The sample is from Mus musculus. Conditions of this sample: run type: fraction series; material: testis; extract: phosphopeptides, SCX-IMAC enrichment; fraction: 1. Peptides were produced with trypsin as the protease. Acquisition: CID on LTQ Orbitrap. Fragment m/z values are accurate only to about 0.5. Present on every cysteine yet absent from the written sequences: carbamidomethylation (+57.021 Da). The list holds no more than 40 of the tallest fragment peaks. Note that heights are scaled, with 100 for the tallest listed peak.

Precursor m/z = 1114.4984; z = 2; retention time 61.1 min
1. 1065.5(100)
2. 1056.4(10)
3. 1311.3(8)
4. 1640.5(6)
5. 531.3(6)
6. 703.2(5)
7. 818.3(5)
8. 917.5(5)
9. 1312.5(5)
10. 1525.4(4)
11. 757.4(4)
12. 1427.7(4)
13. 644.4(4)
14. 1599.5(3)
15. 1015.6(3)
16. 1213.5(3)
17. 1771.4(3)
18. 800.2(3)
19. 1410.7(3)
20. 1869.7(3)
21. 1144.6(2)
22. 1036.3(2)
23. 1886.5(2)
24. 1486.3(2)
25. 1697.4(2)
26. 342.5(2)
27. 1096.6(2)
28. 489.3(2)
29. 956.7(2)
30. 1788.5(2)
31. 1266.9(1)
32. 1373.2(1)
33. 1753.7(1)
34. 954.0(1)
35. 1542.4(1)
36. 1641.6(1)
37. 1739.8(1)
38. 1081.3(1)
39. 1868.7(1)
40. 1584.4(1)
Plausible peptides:
1) PEDFVDDVS[Phospho]EEELLGDVLK	0.99
Calculated mass: 2226.9821 Da
Error: +0.1 ppm
Bond coverage: 10 of 18
Protein's organism: Mus musculus
Neutral mass: 2226.982 Da
Peak labels:
1. 1065.5(100) (p-98^2+)
2. 1056.4(10) (a9)
3. 1311.3(8) (y11)
4. 1640.5(6) (y14)
5. 531.3(6) (y5)
6. 703.2(5) (b6)
7. 818.3(5) (b7)
8. 917.5(5) (b8)
9. 1312.5(5) (none)
10. 1525.4(4) (none)
11. 757.4(4) (y7)
12. 1427.7(4) (y13-98)
13. 644.4(4) (y6)
14. 1599.5(3) (b14-98)
15. 1015.6(3) (y9)
16. 1213.5(3) (none)
17. 1771.4(3) (none)
18. 800.2(3) (b7-18)
19. 1410.7(3) (y12)
20. 1869.7(3) (b16)
21. 1144.6(2) (y10)
22. 1036.3(2) (none)
23. 1886.5(2) (none)
24. 1486.3(2) (none)
25. 1697.4(2) (none)
26. 342.5(2) (none)
27. 1096.6(2) (none)
28. 489.3(2) (none)
29. 956.7(2) (none)
30. 1788.5(2) (none)
31. 1266.9(1) (none)
32. 1373.2(1) (none)
33. 1753.7(1) (none)
34. 954.0(1) (none)
35. 1542.4(1) (none)
36. 1641.6(1) (none)
37. 1739.8(1) (none)
38. 1081.3(1) (none)
39. 1868.7(1) (none)
40. 1584.4(1) (none)